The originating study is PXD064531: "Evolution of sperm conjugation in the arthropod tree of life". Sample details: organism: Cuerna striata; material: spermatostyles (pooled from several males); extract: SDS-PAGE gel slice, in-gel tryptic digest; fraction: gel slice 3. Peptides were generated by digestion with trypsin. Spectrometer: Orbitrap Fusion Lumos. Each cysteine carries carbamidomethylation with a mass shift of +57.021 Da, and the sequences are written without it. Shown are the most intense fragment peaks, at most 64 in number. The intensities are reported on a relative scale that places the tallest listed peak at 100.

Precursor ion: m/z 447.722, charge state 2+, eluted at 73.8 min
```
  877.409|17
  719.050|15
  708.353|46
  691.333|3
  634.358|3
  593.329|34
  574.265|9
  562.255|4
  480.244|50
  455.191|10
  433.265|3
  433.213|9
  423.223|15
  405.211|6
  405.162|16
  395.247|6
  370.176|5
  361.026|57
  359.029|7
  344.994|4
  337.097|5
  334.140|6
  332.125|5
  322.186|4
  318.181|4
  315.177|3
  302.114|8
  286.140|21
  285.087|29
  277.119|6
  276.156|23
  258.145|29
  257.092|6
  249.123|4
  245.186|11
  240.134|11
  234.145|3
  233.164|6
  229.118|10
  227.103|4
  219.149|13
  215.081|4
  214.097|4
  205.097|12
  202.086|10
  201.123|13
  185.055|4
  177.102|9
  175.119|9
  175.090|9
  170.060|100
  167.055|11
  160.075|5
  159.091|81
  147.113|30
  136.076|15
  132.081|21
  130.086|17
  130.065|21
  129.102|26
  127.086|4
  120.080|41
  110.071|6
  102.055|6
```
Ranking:
#1 WDIGFEK: almost certain
Modifications: none
Chemical formula: C43H59N9O12
Matched intensity: 45%
Bonds covered: 6 of 6
Observed mass: 893.429 Da
Termini: one end was not made by the enzyme
Stretches of unproven order: none
Annotation:
```
  877.409|17 [?]
  719.050|15 [?]
  708.353|46 [y(6)]
  691.333|3 [y(6)-NH3]
  634.358|3 [?]
  593.329|34 [y(5)]
  574.265|9 [?]
  562.255|4 [?]
  480.244|50 [y(4)]
  455.191|10 [?]
  433.265|3 [?]
  433.213|9 [?]
  423.223|15 [y(3)]
  405.211|6 [y(3)-H2O]
  405.162|16 [?]
  395.247|6 [?]
  370.176|5 [?]
  361.026|57 [?]
  359.029|7 [?]
  344.994|4 [?]
  337.097|5 [?]
  334.140|6 [internal GFE]
  332.125|5 [?]
  322.186|4 [?]
  318.181|4 [internal IGF]
  315.177|3 [?]
  302.114|8 [b(2)]
  286.140|21 [internal DIG]
  285.087|29 [?]
  277.119|6 [?]
  276.156|23 [y(2)]
  258.145|29 [y(2)-H2O]
  257.092|6 [?]
  249.123|4 [?]
  245.186|11 [?]
  240.134|11 [?]
  234.145|3 [?]
  233.164|6 [?]
  229.118|10 [?]
  227.103|4 [?]
  219.149|13 [?]
  215.081|4 [?]
  214.097|4 [?]
  205.097|12 [?]
  202.086|10 [?]
  201.123|13 [?]
  185.055|4 [?]
  177.102|9 [?]
  175.119|9 [?]
  175.090|9 [?]
  170.060|100 [?]
  167.055|11 [?]
  160.075|5 [?]
  159.091|81 [Imm-W]
  147.113|30 [y(1)]
  136.076|15 [?]
  132.081|21 [?]
  130.086|17 [y(1)-NH3]
  130.065|21 [?]
  129.102|26 [y(1)-H2O]
  127.086|4 [?]
  120.080|41 [Imm-F]
  110.071|6 [?]
  102.055|6 [Imm-E]
```